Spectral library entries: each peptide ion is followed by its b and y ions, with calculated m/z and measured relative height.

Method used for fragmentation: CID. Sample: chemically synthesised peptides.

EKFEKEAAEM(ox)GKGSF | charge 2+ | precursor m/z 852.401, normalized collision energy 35
#1 258.145 30 <b2>
#2 310.140 20 <y3>
#3 405.213 150 <b3>
#4 431.719 10 <b7²⁺>
#5 438.235 90 <y4>
#6 495.256 330 <y5>
#7 521.729 30 <y10²⁺>
#8 531.759 20 <b9²⁺>
#9 534.256 250 <b4>
#10 585.777 30 <y11²⁺>
#11 605.276 80 <b10²⁺>
#12 633.787 60 <b11²⁺>
#13 642.292 470 <y6>
#14 650.298 50 <y12²⁺>
#15 662.351 280 <b5>
#16 697.835 839 <b12²⁺>
#17 723.832 390 <y13²⁺>
#18 726.345 330 <b13²⁺>
#19 769.861 999 <b14²⁺>
#20 771.334 390 <y7>
#21 787.880 689 <y14²⁺>
#22 791.393 240 <b6>
#23 842.371 100 <y8>
#24 862.430 120 <b7>
#25 913.408 490 <y9>
#26 933.468 380 <b8>
#27 1042.451 490 <y10>
#28 1062.510 509 <b9>
#29 1170.546 430 <y11>
#30 1209.546 170 <b10>
#31 1266.567 90 <b11>
#32 1299.589 130 <y12>
#33 1394.662 40 <b12>
#34 1446.657 240 <y13>

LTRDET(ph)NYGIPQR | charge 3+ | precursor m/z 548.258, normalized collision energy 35
#1 175.119 20 <y1>
#2 200.619 130 <y3²⁺>
#3 257.161 10 <y4²⁺>
#4 303.178 20 <y2>
#5 308.158 10 <b5²⁺>
#6 367.203 20 <y6²⁺>
#7 371.240 20 <b3>
#8 398.665 40 <b6²⁺>
#9 400.230 999 <y3>
#10 424.225 10 <y7²⁺>
#11 455.687 50 <b7²⁺>
#12 486.267 20 <b4>
#13 513.314 290 <y4>
#14 514.732 50 <y8²⁺>
#15 537.219 280 <b8²⁺>
#16 565.729 100 <b9²⁺>
#17 570.336 400 <y5>
#18 615.310 30 <b5>
#19 622.271 210 <b10²⁺>
#20 714.817 30 <y11²⁺>
#21 733.399 30 <y6>
#22 734.827 20 <b12²⁺>
#23 765.341 30 <y12²⁺>
#24 910.367 20 <b7>
#25 1130.451 70 <b9>
#26 1243.535 30 <b10>

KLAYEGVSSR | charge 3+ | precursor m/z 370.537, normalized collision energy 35
#1 157.115 40 <b3²⁺>
#2 175.119 120 <y1>
#3 224.629 90 <y4²⁺>
#4 242.186 30 <b2>
#5 253.140 170 <y5²⁺>
#6 262.151 80 <y2>
#7 303.168 200 <b5²⁺>
#8 313.223 50 <b3>
#9 317.661 110 <y6²⁺>
#10 331.679 110 <b6²⁺>
#11 349.183 999 <y3>
#12 381.213 460 <b7²⁺>
#13 399.193 20 <y7²⁺>
#14 424.729 130 <b8²⁺>
#15 434.712 30 <y8²⁺>
#16 448.251 90 <y4>
#17 468.245 20 <b9²⁺>
#18 476.287 130 <b4>
#19 491.254 30 <y9²⁺>
#20 505.273 230 <y5>
#21 605.329 200 <b5>
#22 662.351 360 <b6>
#23 761.419 50 <b7>

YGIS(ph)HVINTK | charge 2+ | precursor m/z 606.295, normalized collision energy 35
#1 221.092 40 <b2>
#2 248.160 150 <y2>
#3 287.682 50 <y5²⁺>
#4 334.176 80 <b3>
#5 356.211 20 <y6²⁺>
#6 362.203 569 <y3>
#7 425.697 90 <b7²⁺>
#8 439.710 100 <y7²⁺>
#9 475.287 999 <y4>
#10 482.718 60 <b8²⁺>
#11 496.252 120 <y8²⁺>
#12 501.174 120 <b4>
#13 524.763 599 <y9²⁺>
#14 533.242 130 <b9²⁺>
#15 574.356 789 <y5>
#16 638.233 60 <b5>
#17 711.415 250 <y6>
#18 737.302 320 <b6>
#19 850.386 410 <b7>
#20 878.413 150 <y7>
#21 964.429 180 <b8>
#22 1048.519 40 <y9>
#23 1065.476 150 <b9>

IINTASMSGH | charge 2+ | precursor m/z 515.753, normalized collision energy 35
#1 156.077 30 <y1>
#2 213.098 30 <y2>
#3 227.175 210 <b2>
#4 300.130 90 <y3>
#5 341.218 80 <b3>
#6 402.669 40 <y8²⁺>
#7 431.171 80 <y4>
#8 442.266 100 <b4>
#9 459.211 30 <y9²⁺>
#10 589.240 200 <y6>
#11 600.335 30 <b6>
#12 690.288 160 <y7>
#13 731.376 20 <b7>
#14 804.331 999 <y8>
#15 818.408 10 <b8>
#16 875.429 10 <b9>
#17 917.415 30 <y9>